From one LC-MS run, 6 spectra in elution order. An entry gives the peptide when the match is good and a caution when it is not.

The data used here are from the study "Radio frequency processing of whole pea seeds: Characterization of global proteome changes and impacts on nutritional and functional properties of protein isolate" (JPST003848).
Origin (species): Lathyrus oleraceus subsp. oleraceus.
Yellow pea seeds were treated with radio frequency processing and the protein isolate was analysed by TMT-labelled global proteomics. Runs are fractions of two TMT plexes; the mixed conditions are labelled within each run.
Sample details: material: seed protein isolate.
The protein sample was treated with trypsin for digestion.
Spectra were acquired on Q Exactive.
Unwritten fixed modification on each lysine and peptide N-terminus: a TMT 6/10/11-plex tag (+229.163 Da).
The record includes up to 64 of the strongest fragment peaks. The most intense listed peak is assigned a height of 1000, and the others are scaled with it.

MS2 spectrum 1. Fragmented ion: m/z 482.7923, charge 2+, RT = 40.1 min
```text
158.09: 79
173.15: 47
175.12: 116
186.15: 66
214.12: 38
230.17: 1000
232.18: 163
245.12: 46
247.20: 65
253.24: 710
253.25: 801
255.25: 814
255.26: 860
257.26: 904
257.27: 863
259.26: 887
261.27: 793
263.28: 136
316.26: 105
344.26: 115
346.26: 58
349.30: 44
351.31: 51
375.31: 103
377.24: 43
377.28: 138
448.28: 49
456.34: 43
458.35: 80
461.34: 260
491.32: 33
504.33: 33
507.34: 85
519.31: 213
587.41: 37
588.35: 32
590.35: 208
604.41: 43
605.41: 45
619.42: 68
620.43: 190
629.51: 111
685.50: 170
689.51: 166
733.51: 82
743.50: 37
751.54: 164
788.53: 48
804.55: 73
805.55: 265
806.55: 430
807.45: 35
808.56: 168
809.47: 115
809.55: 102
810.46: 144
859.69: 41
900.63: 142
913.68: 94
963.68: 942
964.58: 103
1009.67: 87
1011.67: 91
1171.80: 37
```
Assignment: FAAALSR - likely, 65% / none of these - unlikely, 35%
Annotated peaks: y1 175.12; y6 588.35; b1 377.24; b2 448.28; b3 519.31; b4 590.35; y1-17 158.09; y2-17 245.12; a3 491.32; precursor 964.58; intact tag 230.17

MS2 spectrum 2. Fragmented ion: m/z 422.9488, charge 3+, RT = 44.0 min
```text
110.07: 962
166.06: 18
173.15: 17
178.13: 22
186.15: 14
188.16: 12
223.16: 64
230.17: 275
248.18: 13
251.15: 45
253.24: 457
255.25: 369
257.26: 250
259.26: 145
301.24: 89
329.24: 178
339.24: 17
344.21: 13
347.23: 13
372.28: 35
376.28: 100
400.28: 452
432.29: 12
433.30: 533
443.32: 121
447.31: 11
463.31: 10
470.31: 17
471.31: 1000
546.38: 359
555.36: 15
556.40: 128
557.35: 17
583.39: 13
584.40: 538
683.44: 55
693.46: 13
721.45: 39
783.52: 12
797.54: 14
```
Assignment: QILHGLK - unlikely, 30% / none of these - likely, 70%
Annotated peaks: y1 376.28; y3 546.38; y4 683.44; b2 471.31; b3 584.40; b4 721.45; a2 443.32; a3 556.40; a4 693.46; internal LH-28 223.16; internal LH 251.15; immonium H 110.07; intact tag 230.17

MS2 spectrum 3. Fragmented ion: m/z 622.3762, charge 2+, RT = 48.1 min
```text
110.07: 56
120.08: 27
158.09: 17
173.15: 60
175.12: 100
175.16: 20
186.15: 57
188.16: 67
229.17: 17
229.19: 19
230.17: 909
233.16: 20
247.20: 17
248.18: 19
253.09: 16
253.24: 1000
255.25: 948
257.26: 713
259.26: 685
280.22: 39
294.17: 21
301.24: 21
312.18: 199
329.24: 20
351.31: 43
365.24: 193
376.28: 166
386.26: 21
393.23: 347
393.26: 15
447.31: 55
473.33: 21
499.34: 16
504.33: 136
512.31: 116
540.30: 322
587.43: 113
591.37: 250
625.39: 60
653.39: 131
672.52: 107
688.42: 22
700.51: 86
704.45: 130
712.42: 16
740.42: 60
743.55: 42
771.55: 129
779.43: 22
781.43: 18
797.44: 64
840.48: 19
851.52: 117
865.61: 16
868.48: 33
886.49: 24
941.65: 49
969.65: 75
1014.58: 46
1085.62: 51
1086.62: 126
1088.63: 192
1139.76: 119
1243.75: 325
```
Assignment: unknown

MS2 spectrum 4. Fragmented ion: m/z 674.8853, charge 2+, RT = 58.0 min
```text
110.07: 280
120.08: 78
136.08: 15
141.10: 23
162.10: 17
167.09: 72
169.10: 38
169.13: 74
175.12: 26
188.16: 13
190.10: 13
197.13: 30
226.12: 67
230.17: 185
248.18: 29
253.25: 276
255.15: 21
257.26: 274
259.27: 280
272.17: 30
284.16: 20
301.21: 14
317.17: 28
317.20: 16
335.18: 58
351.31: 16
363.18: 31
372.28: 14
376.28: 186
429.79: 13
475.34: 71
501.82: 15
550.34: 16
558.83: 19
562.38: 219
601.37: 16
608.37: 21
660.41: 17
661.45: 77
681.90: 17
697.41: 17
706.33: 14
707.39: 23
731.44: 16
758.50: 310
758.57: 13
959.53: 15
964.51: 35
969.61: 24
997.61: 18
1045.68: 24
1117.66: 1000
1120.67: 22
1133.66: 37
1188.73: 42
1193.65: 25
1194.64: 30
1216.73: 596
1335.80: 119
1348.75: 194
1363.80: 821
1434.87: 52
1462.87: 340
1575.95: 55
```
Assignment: SLNYWAIPR - likely, 65% / none of these - unlikely, 35%
Annotated peaks: y1 175.12; y2 272.17; b1 317.20; b4 707.39; b6 964.51; y2-17 255.15; precursor 1348.75; immonium Y 136.08; intact tag 230.17

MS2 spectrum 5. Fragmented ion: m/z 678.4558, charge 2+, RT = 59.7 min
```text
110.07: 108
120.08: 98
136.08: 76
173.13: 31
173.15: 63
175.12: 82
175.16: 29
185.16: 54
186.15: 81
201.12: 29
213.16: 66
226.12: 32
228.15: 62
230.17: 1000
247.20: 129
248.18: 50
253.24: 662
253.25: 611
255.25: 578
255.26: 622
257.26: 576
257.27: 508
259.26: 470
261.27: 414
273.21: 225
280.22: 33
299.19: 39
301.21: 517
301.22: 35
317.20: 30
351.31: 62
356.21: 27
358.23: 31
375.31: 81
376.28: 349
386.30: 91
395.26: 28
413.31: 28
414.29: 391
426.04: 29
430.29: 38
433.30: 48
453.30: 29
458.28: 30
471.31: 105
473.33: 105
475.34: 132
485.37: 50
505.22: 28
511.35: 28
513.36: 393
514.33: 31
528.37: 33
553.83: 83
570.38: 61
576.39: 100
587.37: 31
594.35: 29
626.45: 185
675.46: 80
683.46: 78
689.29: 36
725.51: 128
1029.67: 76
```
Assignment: no confident match

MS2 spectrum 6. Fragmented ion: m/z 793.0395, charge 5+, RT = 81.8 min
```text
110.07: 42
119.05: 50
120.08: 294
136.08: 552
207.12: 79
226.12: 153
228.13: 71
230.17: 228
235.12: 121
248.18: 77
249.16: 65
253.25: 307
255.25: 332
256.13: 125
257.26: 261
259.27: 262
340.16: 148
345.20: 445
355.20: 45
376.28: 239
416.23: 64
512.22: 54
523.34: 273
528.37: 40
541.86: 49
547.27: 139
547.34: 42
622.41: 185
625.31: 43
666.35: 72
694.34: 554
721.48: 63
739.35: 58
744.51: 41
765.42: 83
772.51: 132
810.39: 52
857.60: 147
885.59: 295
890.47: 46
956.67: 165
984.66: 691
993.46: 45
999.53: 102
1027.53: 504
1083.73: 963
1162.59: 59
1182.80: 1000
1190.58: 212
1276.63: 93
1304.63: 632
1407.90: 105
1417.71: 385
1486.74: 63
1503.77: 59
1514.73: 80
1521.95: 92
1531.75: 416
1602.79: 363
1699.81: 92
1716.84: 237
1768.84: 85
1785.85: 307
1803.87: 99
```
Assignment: unknown